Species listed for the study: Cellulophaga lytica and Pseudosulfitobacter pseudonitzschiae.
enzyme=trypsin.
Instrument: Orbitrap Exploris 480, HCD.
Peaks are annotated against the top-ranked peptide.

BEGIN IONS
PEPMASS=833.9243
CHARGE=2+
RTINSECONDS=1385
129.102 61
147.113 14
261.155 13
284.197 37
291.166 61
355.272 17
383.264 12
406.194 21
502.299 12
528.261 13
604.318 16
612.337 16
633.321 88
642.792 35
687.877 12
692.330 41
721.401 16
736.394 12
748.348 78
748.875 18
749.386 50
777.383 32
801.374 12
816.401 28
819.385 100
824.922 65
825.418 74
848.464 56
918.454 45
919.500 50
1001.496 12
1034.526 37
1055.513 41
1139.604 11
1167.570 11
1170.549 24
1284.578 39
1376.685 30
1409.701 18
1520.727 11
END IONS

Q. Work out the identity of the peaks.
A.
ion	m/z
y1	147.11
y3	291.17
y4	406.19
y7	633.32
y8	748.35
y9	819.39
y10	918.45
y11	1055.51
y11^2+	528.26
y12	1170.55
y13	1284.58
y13^2+	642.79
y14^2+	692.33
y15^2+	748.88
y16^2+	777.38
b3	284.20
b4	383.26
b6	612.34
b8	848.46
b9	919.50
b10	1034.53
b14	1376.69
b16	1520.73
y1-18	129.10
y9-18	801.37
a4	355.27
parent-18^2+	824.92
parent-17^2+	825.42

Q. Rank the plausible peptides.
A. LGLVNDHVAN(deam)GGLDGSK (confidence 99%)